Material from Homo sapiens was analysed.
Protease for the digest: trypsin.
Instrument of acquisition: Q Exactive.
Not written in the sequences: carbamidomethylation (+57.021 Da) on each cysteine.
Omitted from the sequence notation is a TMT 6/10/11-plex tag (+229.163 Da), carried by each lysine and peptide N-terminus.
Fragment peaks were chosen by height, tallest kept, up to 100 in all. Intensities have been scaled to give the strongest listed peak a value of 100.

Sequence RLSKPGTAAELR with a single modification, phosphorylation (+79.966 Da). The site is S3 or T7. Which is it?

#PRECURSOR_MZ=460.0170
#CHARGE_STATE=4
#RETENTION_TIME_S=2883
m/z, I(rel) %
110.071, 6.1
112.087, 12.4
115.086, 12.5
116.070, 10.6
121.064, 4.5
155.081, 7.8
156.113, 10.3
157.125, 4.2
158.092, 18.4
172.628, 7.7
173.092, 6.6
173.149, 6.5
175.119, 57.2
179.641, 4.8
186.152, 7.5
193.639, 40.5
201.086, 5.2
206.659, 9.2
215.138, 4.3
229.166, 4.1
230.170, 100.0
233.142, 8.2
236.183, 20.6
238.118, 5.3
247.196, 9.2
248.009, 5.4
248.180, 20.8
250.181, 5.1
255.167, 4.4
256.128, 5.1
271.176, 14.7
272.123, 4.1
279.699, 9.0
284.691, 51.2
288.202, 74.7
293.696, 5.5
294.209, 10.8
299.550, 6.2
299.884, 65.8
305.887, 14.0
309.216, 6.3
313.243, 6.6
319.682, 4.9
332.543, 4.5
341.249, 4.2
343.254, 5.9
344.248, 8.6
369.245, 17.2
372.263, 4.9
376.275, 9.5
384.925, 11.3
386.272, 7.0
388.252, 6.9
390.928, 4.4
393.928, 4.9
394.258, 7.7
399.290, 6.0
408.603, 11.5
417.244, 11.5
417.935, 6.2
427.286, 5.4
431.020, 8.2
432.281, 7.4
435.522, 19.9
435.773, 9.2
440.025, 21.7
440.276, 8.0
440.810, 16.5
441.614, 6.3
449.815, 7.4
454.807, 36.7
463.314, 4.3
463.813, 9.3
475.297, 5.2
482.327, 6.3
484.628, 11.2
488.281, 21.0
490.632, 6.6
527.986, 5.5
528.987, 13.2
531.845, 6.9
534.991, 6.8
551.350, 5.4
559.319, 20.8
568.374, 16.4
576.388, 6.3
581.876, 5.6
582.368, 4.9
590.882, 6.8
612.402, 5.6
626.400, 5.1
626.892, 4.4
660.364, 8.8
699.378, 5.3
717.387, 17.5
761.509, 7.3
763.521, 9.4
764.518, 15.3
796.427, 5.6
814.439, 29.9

Site assignment: S3 (RLS(ph)KPGTAAELR). Ion evidence (y6 at 660.364 and y8 at 814.439) fits S3, not T7.

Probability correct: 99%
Assignments: 112.09 -> immonium R-NH3 | 158.09 -> y1-NH3 | 175.12 -> y1 | 193.64 -> b1²⁺ | 230.17 -> whole tag | 238.12 -> PGT-H2O internal | 250.18 -> b2²⁺ | 256.13 -> PGT internal | 271.18 -> y2-NH3 | 272.12 -> AAE internal | 284.69 -> b3-H3PO4²⁺ | 288.20 -> y2 | 386.27 -> b1 | 417.24 -> y3 | 435.52 -> precursor-H3PO4⁴⁺ | 435.77 -> precursor-H3PO4⁴⁺ 13C | 482.33 -> b2-NH3 | 488.28 -> y4 | 559.32 -> y5 | 568.37 -> b3-H3PO4 | 590.88 -> b7-H3PO4²⁺ | 626.40 -> b8-H3PO4²⁺ | 660.36 -> y6 | 699.38 -> y7-H2O | 717.39 -> y7 | 796.43 -> y8-H2O | 814.44 -> y8